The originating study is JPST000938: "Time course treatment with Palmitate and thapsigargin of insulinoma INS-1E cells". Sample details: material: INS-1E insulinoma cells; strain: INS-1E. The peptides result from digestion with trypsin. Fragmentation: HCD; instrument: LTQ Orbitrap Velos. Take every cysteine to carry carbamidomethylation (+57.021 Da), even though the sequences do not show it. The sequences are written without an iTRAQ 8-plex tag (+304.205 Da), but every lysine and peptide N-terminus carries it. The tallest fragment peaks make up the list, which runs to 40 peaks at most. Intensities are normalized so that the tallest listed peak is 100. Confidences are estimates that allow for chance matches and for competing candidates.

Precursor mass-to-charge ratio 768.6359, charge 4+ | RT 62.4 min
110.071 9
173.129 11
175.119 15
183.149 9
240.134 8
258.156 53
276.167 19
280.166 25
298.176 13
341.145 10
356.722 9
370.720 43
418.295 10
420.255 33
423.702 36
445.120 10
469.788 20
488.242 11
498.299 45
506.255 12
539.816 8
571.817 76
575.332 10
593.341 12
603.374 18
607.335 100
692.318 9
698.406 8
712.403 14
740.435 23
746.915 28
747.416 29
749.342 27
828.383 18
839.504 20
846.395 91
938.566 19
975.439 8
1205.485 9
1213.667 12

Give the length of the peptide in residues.
Peptide length = 27 residues.

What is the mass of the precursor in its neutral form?
3070.514 Da, calculated as (m/z − 1.00728) × 4.

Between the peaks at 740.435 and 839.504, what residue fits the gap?
Between the peaks lies a gap of 99.069, matching valine (V), for which the residue mass is 99.068.

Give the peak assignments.
175.119 -> y1, 276.167 -> y2, 506.255 -> y4, 692.318 -> y6, 749.342 -> y7, 846.395 -> y8, 423.702 -> y8++, 975.439 -> y9, 1205.485 -> y11, 418.295 -> b1, 603.374 -> b3, 740.435 -> b4, 370.720 -> b4++, 839.504 -> b5, 420.255 -> b5++, 938.566 -> b6, 469.788 -> b6++, 498.299 -> b7++, 571.817 -> b8++, 1213.667 -> b9, 607.335 -> b9++, 712.403 -> b11++, 258.156 -> y2-H2O, 488.242 -> y4-H2O, 828.383 -> y8-H2O, 746.915 -> b12-H2O++, 747.416 -> b12-NH3++, 280.166 -> internal PLS-H2O, 298.176 -> internal PLS, 341.145 -> internal EPGG, 110.071 -> immonium H

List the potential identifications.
{"LGQHVVGM[+15.9949]APLSVGSLDDEPGGETETR": 0.99}